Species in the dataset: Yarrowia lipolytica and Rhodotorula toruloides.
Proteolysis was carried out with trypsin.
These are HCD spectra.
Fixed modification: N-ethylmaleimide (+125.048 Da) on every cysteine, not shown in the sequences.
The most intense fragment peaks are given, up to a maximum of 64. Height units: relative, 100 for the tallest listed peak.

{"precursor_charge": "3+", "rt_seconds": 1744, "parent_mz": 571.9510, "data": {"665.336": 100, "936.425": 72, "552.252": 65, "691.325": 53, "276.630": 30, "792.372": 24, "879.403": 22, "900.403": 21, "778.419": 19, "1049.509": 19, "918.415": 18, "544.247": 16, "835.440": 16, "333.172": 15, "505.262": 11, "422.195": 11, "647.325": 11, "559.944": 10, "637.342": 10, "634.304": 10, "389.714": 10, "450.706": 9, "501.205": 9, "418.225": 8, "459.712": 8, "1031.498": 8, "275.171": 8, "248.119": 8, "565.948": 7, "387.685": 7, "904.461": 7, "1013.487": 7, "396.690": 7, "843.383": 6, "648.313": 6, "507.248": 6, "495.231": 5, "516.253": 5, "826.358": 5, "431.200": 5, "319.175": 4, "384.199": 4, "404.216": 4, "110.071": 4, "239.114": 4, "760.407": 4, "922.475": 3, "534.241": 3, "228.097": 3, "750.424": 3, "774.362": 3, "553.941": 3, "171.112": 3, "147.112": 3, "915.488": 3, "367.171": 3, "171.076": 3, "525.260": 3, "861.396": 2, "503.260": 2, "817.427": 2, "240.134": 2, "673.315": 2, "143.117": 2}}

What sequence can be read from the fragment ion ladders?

The precursor's neutral mass is 1712.831 Da, given m/z 571.9510 and charge 3+.

y series, C-terminal end first, starting from the mass of water plus a proton (19.018):
y1 147.112: +128.094 = K
y? 275.171: +128.059 = maybe Q, or A + G; order not shown
y? 404.216: +129.045 = E
y? 505.262: +101.046 = T
y? 634.304: +129.042 = E
y? 691.325: +57.021 = G
y? 792.372: +101.047 = T
y? 879.403: +87.031 = S
y? 936.425: +57.022 = G
y? 1049.509: +113.084 = L/I
End of the y ladder to MH+: 664.33 = an open gap

b series | from N-terminus | start H+ (1.007):
b2 239.114: +238.107 = maybe H + T; order not shown
b3 367.171: +128.057 = Q
b4 495.231: +128.060 = Q
b5 552.252: +57.021 = G
b6 665.336: +113.084 = L/I
b7 778.419: +113.083 = L/I
b8 835.440: +57.021 = G
b9 922.475: +87.035 = S

These steps get as far as <gap 238.107>QQGLLGSTGETE<gap 128.059>K, leaving the gaps open. Any L could be I.

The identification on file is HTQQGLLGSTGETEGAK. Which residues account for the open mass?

238.107 Da is HT, whose residues add up to 238.107.
128.059 Da is GA, whose residues add up to 128.059.
Calculated mass 1712.833 Da; observed 1712.831 Da.

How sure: confident
Labelled peaks: {"imm(H)": 110.07, "int(GL-CO)": 143.12, "y(1)": 147.11, "int(GL)": 171.11, "b(2)": 239.11, "b(4)++": 248.12, "y(3)": 275.17, "b(5)++": 276.63, "b(6)++": 333.17, "b(3)": 367.17, "y(8)-H2O++": 387.69, "b(7)++": 389.71, "y(8)++": 396.69, "y(4)": 404.22, "b(8)++": 418.23, "y(9)-H2O++": 431.20, "y(10)-H2O++": 459.71, "b(4)": 495.23, "b(10)-H2O++": 503.26, "y(5)": 505.26, "y(11)-H2O++": 516.25, "y(11)++": 525.26, "b(5)-H2O": 534.24, "b(5)": 552.25, "prec-H2O+++": 565.95, "y(6)": 634.30, "a(6)": 637.34, "b(6)-H2O": 647.33, "b(6)-NH3": 648.31, "b(6)": 665.34, "y(7)-H2O": 673.32, "y(7)": 691.33, "a(7)": 750.42, "b(7)-H2O": 760.41, "y(8)-H2O": 774.36, "b(7)": 778.42, "y(8)": 792.37, "b(8)-H2O": 817.43, "b(8)": 835.44, "y(9)-H2O": 861.40, "y(9)": 879.40, "b(9)-H2O": 904.46, "y(10)-H2O": 918.42, "b(9)": 922.48, "y(10)": 936.43, "y(11)-H2O": 1031.50, "y(11)": 1049.51}